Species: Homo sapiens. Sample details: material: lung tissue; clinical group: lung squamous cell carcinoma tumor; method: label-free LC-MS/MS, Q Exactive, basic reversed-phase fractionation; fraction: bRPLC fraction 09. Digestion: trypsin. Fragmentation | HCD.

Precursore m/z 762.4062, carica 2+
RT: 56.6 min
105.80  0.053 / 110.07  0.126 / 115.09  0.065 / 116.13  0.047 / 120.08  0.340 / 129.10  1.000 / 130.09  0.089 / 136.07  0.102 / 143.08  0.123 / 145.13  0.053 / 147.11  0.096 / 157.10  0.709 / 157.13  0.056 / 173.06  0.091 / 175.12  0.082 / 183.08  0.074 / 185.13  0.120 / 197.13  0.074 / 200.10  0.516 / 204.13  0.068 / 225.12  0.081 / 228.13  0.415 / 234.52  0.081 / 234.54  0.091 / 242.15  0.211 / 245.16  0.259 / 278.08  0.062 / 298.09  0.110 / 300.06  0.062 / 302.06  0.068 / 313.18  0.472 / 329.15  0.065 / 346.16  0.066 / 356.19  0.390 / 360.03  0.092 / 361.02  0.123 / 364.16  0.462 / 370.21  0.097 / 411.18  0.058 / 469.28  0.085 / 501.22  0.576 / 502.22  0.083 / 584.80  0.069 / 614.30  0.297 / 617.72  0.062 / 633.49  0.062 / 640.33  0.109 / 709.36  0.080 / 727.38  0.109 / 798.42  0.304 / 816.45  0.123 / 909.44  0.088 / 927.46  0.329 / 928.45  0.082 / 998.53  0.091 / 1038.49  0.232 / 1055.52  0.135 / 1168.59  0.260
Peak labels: y1 at 147.11; y2 at 204.13; y3 at 364.16; y4 at 501.22; y5 at 614.30; y6 at 727.38; y7 at 798.42; y8 at 927.46; y9 at 1055.52; y10 at 1168.59; y10++ at 584.80; b1 at 157.10; b2 at 228.13; b3 at 356.19; b4 at 469.28; y1-NH3 at 130.09; y8-H2O at 909.44; y9-NH3 at 1038.49; y11-NH3++ at 640.33; b6-NH3 at 709.36; a1 at 129.10; int. AL-CO at 157.13; int. AL at 185.13; int. AQ at 200.10; int. QL at 242.15; int. HC(cam) at 298.09; int. AQL at 313.18; int. QEA at 329.15; int. QLQ at 370.21; int. LHC(cam) at 411.18; imm H at 110.07
Matches:
1) (carb)-IAQLQEALLHC(cam)GK (prob. 99%)
Modified residues: carbamylation on the N-terminus and carbamidomethylation on C11
Theoretical neutral mass: 1522.7926 Da
Explained intensity: 75%
Bonds covered: 12 of 12
Organism: Homo sapiens
Observed mass: 1522.798 Da